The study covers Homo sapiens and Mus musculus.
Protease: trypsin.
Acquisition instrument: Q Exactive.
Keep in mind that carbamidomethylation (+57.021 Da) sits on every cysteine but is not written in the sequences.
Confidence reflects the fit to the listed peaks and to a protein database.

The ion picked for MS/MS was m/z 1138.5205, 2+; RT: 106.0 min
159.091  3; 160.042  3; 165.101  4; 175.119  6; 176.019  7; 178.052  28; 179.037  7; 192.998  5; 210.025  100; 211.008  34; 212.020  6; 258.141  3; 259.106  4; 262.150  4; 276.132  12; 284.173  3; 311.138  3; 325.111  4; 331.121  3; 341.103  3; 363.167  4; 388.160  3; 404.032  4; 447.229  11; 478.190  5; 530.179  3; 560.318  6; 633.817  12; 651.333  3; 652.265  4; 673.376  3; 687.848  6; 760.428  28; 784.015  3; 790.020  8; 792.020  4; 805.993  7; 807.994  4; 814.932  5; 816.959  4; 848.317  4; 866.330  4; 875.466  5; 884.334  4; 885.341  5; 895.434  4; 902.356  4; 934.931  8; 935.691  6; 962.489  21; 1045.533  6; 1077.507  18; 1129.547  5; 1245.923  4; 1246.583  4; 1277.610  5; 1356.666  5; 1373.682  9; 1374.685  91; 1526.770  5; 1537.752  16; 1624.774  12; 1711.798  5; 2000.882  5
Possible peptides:
1) FQSDSSSYPTVDSN[Deamidated]SLLGQSR: 0.99
Elemental formula: C95H146N26O39
Precursor error: +1.1 ppm
Matched intensity: 46%
Cleavages seen: 16 of 20
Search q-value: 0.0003
Peak assignments:
y1	175.119
b2-NH3	259.106
y2	262.150
b2	276.132
int QSD	331.121
b3	363.167
y4	447.229
b4	478.190
y5	560.318
b6	652.265
y13++	687.848
y7	760.428
y8	875.466
b8-H2O	884.334
b8-NH3	885.341
b8	902.356
y9	962.489
y10	1077.507
y12	1277.610
y13-H2O	1356.666
y13	1374.685
y14	1537.752
y15	1624.774
y16	1711.798
y19	2000.882